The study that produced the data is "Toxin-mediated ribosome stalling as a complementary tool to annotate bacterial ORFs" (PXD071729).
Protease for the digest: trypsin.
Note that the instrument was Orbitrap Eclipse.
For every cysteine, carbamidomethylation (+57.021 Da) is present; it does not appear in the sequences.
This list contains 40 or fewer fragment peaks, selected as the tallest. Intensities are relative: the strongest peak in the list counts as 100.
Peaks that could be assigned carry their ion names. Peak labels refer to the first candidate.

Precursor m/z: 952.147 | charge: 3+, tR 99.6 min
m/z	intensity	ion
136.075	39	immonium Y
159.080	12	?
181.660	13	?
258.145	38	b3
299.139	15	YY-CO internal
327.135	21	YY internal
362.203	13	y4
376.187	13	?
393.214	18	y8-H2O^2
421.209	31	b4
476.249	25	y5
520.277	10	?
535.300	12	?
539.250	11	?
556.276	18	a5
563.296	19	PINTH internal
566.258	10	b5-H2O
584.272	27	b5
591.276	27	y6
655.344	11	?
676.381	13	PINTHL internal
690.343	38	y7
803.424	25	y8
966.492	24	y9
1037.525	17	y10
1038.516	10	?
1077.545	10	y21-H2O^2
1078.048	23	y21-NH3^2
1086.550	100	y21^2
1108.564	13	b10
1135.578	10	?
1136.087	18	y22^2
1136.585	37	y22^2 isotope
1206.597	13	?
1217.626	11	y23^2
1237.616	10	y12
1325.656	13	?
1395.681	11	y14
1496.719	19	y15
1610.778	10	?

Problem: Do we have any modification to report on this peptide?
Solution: No, none.

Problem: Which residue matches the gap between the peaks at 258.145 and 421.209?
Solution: The residue mass of tyrosine (Y) is 163.063, which matches the gap of 163.064.

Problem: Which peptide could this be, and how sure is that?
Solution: {"SGLYYVPINTHLTASEAAYIVDNSGAK": 0.99}